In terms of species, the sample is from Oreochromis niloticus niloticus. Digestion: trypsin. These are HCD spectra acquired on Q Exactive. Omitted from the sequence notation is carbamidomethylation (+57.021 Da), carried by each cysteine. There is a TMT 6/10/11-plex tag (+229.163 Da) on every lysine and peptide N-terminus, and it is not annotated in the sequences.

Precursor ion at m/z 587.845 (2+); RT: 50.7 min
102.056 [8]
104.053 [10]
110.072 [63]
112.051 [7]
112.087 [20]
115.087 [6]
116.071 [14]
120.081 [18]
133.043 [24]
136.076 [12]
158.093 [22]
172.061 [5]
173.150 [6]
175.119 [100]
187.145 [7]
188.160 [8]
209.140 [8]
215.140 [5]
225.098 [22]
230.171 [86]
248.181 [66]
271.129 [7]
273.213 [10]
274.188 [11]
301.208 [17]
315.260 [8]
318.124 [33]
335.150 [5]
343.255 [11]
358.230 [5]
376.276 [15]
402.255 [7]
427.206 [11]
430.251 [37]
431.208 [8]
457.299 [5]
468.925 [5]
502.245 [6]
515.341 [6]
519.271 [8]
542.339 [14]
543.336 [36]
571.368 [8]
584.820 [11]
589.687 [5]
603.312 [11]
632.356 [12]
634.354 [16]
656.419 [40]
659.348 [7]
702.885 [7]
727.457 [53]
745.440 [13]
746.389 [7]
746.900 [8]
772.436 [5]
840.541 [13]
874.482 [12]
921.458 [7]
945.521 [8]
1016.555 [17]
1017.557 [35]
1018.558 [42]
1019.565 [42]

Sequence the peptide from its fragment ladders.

Precursor (2+) at m/z 587.845: neutral mass 1173.675 Da.

Here is the y series, read from the C-terminus and starting from water plus a proton (19.018):
y1 175.119: +156.101 = R
y2 335.150: +160.031 = C(+57.02)
y4 519.271: +184.121 = tentatively A + L/I, order unknown
y5 632.356: +113.085 = L/I
y6 745.440: +113.084 = L/I
y7 874.482: +129.042 = E
MH+ minus the last y ion: 300.20 = A with the terminal +229.16

b series, N-terminal residue first, counted from a proton (1.007):
b1 301.208: +300.201 = A with the terminal +229.16
b2 430.251: +129.043 = E
b3 543.336: +113.085 = L/I
b4 656.419: +113.083 = L/I
b5 727.457: +71.038 = A
b6 840.541: +113.084 = L/I
MH+ - H2O - last b ion: 316.13 = tentatively C(+57.02) + R, order unknown

For the matched peptide, AEIIALCR, the calculated mass is 1173.674 Da. The masses do not tell L from I, so that choice is not read from the ladders.

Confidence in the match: very strong, 99%
Ions assigned: 102.056 imm(E); 112.087 imm(R-17); 133.043 imm(C(cam)); 158.093 y1-17; 175.119 y1; 230.171 cleaved tag; 273.213 a1; 301.208 b1; 318.124 y2-17; 335.150 y2; 402.255 a2; 430.251 b2; 431.208 y3-17; 502.245 y4-17; 515.341 a3; 519.271 y4; 543.336 b3; 632.356 y5; 656.419 b4; 727.457 b5; 745.440 y6; 840.541 b6; 874.482 y7